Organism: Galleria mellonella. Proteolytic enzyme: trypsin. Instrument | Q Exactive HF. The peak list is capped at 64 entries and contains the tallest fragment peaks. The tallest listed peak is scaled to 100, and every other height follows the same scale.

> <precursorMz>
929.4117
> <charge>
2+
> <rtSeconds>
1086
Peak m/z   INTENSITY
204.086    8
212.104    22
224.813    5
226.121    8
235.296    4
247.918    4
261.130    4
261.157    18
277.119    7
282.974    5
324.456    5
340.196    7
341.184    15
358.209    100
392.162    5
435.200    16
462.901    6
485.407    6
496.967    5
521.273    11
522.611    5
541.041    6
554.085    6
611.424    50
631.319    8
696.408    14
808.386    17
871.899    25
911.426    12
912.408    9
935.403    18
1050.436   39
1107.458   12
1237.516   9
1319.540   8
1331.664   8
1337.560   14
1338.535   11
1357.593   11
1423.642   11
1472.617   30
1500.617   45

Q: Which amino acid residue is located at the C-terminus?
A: Lysine, i.e. K.

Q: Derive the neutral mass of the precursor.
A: By the relation M = (m/z − 1.00728) × 2, M is 1856.809 Da.

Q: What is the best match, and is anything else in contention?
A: DYRPVC[Carbamidomethyl]GSN[Deamidated]GETYPNK, 0.99

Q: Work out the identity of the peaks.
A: 212.104 int(PN), 261.157 y2, 340.196 y3-H2O, 341.184 y3-NH3, 358.209 y3, 435.200 b3, 521.273 y4, 631.319 b5, 808.386 y7, 871.899 y15^2, 935.403 b8, 1050.436 b9, 1107.458 b10, 1319.540 b12-H2O, 1337.560 b12, 1472.617 a13, 1500.617 b13

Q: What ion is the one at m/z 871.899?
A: m/z 871.899 represents y15^2, namely the last 15 residues (YRPVCGSNGETYPNK), charge 2+.

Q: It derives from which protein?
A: Serine protease inhibitor dipetalogastin-like (LOC113516003, A0A6J1WUP5), residues 27 to 42.

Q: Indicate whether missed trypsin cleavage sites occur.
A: None were missed.